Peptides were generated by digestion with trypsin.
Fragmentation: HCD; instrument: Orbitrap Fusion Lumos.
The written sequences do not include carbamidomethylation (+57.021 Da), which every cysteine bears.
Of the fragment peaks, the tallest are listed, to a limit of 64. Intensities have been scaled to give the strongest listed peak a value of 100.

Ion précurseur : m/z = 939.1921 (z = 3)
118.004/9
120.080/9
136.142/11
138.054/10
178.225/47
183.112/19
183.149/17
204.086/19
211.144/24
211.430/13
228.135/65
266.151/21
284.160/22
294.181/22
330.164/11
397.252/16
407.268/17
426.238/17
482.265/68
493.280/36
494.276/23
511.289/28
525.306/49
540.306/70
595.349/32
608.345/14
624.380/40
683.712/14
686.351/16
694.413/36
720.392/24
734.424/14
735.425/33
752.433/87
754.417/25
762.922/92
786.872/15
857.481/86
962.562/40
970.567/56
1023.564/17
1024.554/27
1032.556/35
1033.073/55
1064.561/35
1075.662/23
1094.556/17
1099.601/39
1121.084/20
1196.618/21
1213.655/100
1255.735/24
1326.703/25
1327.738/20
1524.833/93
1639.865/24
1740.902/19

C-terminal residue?
Lysine (K).

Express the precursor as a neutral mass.
Mass (neutral) 2814.554 Da, computed as (m/z − 1.00728) × 3.

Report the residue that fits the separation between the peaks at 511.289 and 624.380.
The separation is 113.091, consistent with leucine or isoleucine (L/I) at residue mass 113.084.

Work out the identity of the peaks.
y2	294.18
y4	482.27
y5	595.35
y6	694.41
y7	857.48
y8	970.57
y9	1099.60
y10	1213.66
y13	1524.83
y13++	762.92
y14	1639.87
y15	1740.90
y18++	1032.56
b2	228.14
b5	511.29
b6	624.38
b7	752.43
b9	962.56
b10	1075.66
y10-NH3	1196.62
y13-NH3++	754.42
y18-H2O++	1023.56
b5-H2O	493.28
b7-H2O	734.42
int(PI-CO)	183.15
int(PI)	211.14
int(PSV-H2O)	266.15
int(PSV)	284.16
int(PTLN)	426.24
int(PSVLQ)	525.31
int(PILTD)	540.31
imm F	120.08

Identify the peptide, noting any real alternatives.
* LNPSVLQPILTDPTLNELYVISTFK - secure, 99%

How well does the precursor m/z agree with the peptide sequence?
We calculate m/z 939.1879, so the error is +4.5 ppm.

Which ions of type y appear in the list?
y2, y4, y5, y6, y7, y8, y9, y10, y13, y14, y15 and y18.

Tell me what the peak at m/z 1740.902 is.
The peak at m/z 1740.902 is the ion y15, which here means the last 15 residues (TDPTLNELYVISTFK), charge 1+.

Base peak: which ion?
m/z 1213.655 is assigned as y10, that is, the last 10 residues (NELYVISTFK), charge 1+.